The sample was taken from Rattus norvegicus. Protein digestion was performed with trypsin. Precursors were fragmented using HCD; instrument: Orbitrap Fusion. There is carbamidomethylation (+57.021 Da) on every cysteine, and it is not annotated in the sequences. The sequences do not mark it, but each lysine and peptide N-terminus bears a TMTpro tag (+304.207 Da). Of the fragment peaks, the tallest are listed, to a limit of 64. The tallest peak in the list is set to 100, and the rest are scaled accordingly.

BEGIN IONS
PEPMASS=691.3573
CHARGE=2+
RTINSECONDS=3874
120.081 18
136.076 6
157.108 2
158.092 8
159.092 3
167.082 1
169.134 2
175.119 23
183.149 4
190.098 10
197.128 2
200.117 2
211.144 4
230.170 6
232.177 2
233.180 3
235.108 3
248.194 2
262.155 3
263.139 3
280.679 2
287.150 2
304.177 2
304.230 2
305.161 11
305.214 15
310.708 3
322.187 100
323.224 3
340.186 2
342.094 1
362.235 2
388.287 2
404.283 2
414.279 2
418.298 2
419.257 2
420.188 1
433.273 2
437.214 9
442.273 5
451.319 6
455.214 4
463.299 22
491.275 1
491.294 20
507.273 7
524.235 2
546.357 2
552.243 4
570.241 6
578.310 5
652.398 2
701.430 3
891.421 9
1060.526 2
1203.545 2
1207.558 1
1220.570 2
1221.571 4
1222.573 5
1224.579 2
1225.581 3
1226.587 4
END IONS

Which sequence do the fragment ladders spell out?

The precursor is at m/z 691.3573, its charge is 2+, and its neutral mass is 1380.700 Da.

y ladder as read from the C-terminus, with water plus a proton (19.018) as the base:
y1 175.119: +156.101 = R
y2 322.187: +147.068 = F
y3 437.214: +115.027 = D
y4 552.243: +115.029 = D
y ion 891.421: +339.178 = residues left unassigned
Between the last y ion and the whole peptide (MH+): 490.29 = W with the terminal +304.21

Series: b; read from: N-terminus; start: a proton (1.007):
b1 491.294: +490.287 = W with the terminal +304.21
b3 701.430: +210.136 = a mass that would fit L/I + P
b ion 1060.526: +359.096 = residues left unassigned
Delta (MH+ - H2O - last b): 303.17 = a mass that would fit F + R

The complement of y 552.243 lies 129.04 from b 701.430: E

These steps get as far as W[210.136 Da]EDDFR, leaving the gaps open.

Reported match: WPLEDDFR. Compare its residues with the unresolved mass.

Gap 210.136 -> PL (210.137)
The peptide's calculated mass is 1380.700 Da.

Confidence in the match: secure
Ion assignments: 322.187 y2; 175.119 y1; 463.299 a1; 491.294 b1; 120.081 imm(F); 305.214 intact tag; 305.161 y2-17; 891.421 y7; 437.214 y3; 158.092 y1-17; 570.241 int(PLEDD); 455.214 int(PLED); 183.149 int(PL-28); 211.144 int(PL); 552.243 y4; 701.430 b3; 159.092 imm(W); 157.108 y1-18; 304.177 y2-18; 340.186 int(PLE); 1060.526 b6; 420.188 y3-17